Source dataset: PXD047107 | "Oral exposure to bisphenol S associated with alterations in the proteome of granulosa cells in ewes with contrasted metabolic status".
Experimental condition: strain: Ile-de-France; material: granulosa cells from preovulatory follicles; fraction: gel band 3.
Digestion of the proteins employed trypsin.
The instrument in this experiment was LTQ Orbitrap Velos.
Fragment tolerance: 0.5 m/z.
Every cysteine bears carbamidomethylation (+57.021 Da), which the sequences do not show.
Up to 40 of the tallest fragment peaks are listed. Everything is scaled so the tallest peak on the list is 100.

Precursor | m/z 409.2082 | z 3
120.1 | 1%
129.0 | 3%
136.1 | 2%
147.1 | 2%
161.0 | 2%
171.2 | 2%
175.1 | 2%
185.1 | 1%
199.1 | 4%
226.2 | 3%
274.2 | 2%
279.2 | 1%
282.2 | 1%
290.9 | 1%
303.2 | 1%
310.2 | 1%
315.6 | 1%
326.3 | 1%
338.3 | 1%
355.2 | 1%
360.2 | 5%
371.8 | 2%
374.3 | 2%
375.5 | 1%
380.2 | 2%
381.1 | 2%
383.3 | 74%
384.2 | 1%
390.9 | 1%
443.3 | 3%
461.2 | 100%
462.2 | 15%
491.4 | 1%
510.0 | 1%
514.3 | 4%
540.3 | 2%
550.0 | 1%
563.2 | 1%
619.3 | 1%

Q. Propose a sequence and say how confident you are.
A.
  TPFDPKETYK 0.99

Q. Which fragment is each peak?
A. {"136.1": "imm Y", "171.2": "a2", "199.1": "b2", "374.3": "y6-H2O++", "383.3": "y6++", "443.3": "b4-H2O", "461.2": "b4", "462.2": "b4 isotope", "514.3": "y8++"}

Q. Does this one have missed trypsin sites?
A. Missed sites: 1, after K6.